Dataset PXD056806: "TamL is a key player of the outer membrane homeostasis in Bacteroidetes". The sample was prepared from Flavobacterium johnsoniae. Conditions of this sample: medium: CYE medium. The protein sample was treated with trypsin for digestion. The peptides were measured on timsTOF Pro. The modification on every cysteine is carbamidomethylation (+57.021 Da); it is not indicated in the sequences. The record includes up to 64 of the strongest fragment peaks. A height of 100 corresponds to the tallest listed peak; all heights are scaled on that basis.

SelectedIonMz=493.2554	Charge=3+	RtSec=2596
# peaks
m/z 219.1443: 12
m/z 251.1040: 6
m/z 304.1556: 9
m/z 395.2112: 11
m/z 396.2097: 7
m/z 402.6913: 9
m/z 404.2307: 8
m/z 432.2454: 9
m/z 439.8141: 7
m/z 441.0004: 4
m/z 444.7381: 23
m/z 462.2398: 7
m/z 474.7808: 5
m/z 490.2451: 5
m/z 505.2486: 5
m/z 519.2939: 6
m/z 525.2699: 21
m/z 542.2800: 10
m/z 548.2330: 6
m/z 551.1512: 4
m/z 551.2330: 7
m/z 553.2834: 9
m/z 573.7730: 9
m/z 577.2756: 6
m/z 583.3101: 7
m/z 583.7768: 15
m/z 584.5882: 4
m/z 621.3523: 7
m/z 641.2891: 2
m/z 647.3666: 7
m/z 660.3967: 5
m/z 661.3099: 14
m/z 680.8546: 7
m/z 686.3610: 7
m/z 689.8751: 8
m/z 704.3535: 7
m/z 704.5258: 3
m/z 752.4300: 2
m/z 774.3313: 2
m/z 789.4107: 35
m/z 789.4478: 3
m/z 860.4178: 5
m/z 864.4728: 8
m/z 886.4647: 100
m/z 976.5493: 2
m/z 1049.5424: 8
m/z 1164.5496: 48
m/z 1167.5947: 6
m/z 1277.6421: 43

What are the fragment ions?
m/z 304.1556: y2
m/z 395.2112: y6^2+
m/z 525.2699: y8^2+
m/z 548.2330: y4
m/z 573.7730: y9-18^2+
m/z 583.3101: internal PKIDE
m/z 661.3099: y5
m/z 789.4107: y6
m/z 886.4647: y7
m/z 1049.5424: y8
m/z 1164.5496: y9
m/z 1277.6421: y10

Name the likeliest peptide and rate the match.
TVIDYPKIDEER 99%

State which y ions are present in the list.
y2, y4, y5, y6, y7, y8, y9 and y10.

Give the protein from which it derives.
MoxR-like ATPase (SAMN05444388_10999, A0A1M6P134), residues 186 to 197; it is shared, with other genes numbering 1.

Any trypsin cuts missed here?
Uncut after K7; total 1.

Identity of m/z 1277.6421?
m/z 1277.6421 is assigned as y10, that is, the last 10 residues (IDYPKIDEER), charge 1+.